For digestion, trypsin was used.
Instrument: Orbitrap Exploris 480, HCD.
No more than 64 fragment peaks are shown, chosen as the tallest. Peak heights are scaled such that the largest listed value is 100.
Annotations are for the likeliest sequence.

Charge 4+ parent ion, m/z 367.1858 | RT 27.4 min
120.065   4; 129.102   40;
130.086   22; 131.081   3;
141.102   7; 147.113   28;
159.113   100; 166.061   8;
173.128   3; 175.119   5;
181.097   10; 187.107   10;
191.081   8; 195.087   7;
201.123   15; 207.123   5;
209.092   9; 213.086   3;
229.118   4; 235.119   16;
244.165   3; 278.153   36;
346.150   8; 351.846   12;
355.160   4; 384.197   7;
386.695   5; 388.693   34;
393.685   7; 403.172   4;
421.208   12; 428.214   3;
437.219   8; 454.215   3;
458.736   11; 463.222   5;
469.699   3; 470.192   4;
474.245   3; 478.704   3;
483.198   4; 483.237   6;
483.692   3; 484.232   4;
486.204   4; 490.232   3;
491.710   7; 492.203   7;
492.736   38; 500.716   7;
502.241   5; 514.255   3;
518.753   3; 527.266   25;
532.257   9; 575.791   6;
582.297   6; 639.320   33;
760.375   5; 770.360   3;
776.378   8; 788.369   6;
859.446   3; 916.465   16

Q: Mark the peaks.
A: {"147.113": "y1 +K", "278.153": "y2 +M", "490.232": "y4 +PD", "760.375": "y6 +NR", "859.446": "y7 +V", "916.465": "y8 +G", "458.736": "y8 2+", "527.266": "y9 2+ +H", "351.846": "y9 3+", "575.791": "y10 2+ +P", "384.197": "y10 3+", "187.107": "b2 +SV", "129.102": "y1-H2O", "130.086": "y1-NH3", "518.753": "y9-NH3 2+", "159.113": "a2", "195.087": "int(HG)", "201.123": "int(VE-CO)", "207.123": "int(PH-CO)", "213.086": "int(PD)", "229.118": "int(VE)", "235.119": "int(PH)"}

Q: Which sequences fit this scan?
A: SVEPHGVNRPDMK
Match probability: 0.99

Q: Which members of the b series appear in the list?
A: b2.

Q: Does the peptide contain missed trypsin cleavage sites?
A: No.

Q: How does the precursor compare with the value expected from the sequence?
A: That is an error of -0.2 ppm, since the calculated m/z is 367.1859.